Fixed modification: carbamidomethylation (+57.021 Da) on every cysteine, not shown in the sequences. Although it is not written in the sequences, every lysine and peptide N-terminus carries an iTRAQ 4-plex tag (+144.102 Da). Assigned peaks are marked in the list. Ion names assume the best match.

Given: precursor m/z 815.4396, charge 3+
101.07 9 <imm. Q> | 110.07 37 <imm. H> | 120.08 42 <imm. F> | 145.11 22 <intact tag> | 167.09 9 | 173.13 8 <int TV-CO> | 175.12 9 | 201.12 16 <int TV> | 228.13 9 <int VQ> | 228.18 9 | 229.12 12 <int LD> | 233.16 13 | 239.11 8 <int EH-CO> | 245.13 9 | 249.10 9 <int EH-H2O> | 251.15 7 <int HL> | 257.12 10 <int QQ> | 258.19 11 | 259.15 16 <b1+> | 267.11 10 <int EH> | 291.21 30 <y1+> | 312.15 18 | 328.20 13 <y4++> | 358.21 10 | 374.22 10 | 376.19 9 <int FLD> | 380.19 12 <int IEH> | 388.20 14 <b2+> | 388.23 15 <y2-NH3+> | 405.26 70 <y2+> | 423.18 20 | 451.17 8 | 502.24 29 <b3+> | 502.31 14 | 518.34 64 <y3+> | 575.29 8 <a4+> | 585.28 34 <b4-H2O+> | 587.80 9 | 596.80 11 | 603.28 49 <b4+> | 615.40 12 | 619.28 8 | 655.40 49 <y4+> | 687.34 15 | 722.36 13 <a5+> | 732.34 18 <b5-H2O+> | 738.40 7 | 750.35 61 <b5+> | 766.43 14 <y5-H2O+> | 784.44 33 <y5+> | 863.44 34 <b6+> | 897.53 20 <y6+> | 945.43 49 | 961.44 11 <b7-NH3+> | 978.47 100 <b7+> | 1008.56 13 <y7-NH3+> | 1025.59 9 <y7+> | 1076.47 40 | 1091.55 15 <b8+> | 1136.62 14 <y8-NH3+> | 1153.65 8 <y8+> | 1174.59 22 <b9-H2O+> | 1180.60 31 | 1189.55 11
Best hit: NENTFLDLTVQQIEHLNK
Certainty: 0.99
Modifications: only the fixed ones
Explained intensity: 75%
Bond coverage: 16 of 17
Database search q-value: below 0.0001
Taxon: Mus musculus

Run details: Sample species: Mus musculus. Recorded for this sample: material: sperm; itraq mix: Cmtm4 knockout and wild type. Digestion was done with trypsin. Which instrument? Q Exactive.